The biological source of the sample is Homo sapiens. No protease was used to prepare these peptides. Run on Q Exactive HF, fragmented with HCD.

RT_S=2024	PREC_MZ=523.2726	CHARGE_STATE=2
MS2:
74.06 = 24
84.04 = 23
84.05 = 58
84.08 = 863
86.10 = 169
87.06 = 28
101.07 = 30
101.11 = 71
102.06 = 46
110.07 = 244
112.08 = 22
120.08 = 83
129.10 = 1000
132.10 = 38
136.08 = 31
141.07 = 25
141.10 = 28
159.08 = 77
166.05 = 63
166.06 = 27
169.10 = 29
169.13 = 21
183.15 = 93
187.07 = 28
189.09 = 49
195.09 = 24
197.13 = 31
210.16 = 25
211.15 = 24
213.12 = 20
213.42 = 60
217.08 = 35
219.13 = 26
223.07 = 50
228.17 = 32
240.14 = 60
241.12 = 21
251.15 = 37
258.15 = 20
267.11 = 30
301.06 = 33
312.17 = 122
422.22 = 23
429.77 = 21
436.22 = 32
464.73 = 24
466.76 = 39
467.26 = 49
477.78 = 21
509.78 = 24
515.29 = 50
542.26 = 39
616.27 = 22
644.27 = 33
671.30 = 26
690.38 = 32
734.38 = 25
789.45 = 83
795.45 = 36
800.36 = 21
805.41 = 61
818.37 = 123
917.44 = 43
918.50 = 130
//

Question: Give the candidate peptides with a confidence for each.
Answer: KVFETEHGV
Conf.: 99%
Lower-ranked matches: none found

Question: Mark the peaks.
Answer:
84.08,Imm-K-NH3
110.07,Imm-H
818.37,y7
312.17,y3
120.08,Imm-F
101.11,a1
84.05,Imm-E-H2O
102.06,Imm-E
917.44,y8
542.26,y5
436.22,b7^2+
228.17,b2
671.30,y6
210.16,b2-H2O
734.38,b6
211.15,b2-NH3
74.06,Imm-T
464.73,b8^2+
800.36,y7-H2O

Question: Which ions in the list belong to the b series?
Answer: b2, b6, b7 and b8.

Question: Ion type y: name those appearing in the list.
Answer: y3, y5, y6, y7 and y8.

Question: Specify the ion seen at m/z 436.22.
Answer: The signal at m/z 436.22 is annotated b7^2+: the first 7 residues (KVFETEH), charge 2+.

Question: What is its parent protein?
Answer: DNA annealing helicase and endonuclease ZRANB3 (ZRANB3, Q5FWF4), residues 956 to 964.